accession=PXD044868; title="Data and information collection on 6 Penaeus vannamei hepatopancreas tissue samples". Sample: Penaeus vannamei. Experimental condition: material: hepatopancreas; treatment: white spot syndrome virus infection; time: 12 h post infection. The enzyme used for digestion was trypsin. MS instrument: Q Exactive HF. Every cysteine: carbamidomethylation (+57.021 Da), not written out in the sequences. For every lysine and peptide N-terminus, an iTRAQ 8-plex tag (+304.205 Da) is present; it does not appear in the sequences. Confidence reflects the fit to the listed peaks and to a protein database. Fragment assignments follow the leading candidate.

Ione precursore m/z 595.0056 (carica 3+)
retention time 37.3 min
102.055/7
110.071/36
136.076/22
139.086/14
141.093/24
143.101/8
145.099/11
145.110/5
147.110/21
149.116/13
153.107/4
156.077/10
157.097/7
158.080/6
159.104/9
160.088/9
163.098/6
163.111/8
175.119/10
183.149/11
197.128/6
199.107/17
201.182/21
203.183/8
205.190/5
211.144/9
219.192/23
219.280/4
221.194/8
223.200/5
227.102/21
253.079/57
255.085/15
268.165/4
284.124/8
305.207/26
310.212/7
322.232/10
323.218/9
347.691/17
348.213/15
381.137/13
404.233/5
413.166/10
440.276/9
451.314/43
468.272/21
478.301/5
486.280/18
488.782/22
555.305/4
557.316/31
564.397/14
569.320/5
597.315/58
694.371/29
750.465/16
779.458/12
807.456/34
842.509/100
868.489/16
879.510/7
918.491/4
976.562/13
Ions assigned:
m/z 451.314: y1 +K
m/z 564.397: y2 +L
m/z 750.465: y4 +GE
m/z 879.510: y5 +E
m/z 976.562: y6 +P
m/z 488.782: y6^2
m/z 468.272: b1 +Y
m/z 597.315: b2 +E
m/z 694.371: b3 +P
m/z 807.456: b4 +L
m/z 440.276: a1
m/z 569.320: a2
m/z 779.458: a4
m/z 284.124: internal PEG
m/z 413.166: internal PEGE
m/z 102.055: Imm-E
m/z 136.076: Imm-Y
Proposed sequence: YEPLPEGELK
Match probability: 99%
Modified residues: only the fixed ones
Elemental formula: C68[13C]14H131N17[15N]2O24
Monoisotopic mass: 1782.0025 Da
Bonds covered: 8 of 9
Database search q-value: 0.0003
From protein: CAAX prenyl protease (C7M84_012964, A0A423SXJ3)
Residues: 223-232
Protein's organism: Penaeus vannamei
Neutral mass: 1781.995 Da